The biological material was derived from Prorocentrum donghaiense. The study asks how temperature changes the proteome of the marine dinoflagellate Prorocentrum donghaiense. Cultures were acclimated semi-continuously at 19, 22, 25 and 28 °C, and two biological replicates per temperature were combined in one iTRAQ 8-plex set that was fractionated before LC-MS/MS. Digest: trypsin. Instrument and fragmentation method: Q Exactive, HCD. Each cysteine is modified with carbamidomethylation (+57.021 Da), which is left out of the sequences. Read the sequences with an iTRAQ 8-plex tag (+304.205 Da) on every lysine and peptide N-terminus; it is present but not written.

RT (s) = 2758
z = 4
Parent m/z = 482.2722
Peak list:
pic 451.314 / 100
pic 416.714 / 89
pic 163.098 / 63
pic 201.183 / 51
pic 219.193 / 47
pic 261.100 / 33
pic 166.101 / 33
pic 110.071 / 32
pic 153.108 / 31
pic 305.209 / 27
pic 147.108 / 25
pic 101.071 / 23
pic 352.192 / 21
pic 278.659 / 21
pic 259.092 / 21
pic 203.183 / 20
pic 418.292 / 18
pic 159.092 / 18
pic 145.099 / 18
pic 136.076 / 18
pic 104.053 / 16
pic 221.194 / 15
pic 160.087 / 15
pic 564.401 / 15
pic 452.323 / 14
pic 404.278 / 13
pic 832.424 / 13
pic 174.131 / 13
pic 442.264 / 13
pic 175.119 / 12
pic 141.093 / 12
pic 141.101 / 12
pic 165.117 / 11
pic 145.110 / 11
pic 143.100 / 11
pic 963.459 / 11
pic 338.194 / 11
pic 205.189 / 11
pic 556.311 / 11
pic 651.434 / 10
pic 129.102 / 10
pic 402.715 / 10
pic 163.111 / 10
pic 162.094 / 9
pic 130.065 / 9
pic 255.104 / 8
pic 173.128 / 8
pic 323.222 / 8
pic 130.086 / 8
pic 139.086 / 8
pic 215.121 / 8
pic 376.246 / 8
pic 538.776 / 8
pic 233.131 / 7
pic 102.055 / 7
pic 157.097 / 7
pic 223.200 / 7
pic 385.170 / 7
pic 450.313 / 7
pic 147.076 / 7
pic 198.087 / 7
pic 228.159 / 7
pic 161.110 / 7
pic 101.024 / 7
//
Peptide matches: {"HNFEMLAQSLK": 0.99}
Formula: C72[13C]14H140N22[15N]2O23S | Precursor error: -3.0 ppm | Intensity explained: 36% | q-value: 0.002
Peaks accounted for: {"451.314": "y1", "416.714": "b4 2+", "110.071": "imm. H", "305.209": "tag ion", "101.071": "imm. Q", "352.192": "b3 2+", "278.659": "b2 2+", "104.053": "imm. M", "564.401": "y2", "832.424": "b4", "442.264": "b1", "963.459": "b5", "556.311": "b2", "651.434": "y3", "538.776": "b6 2+", "102.055": "imm. E"}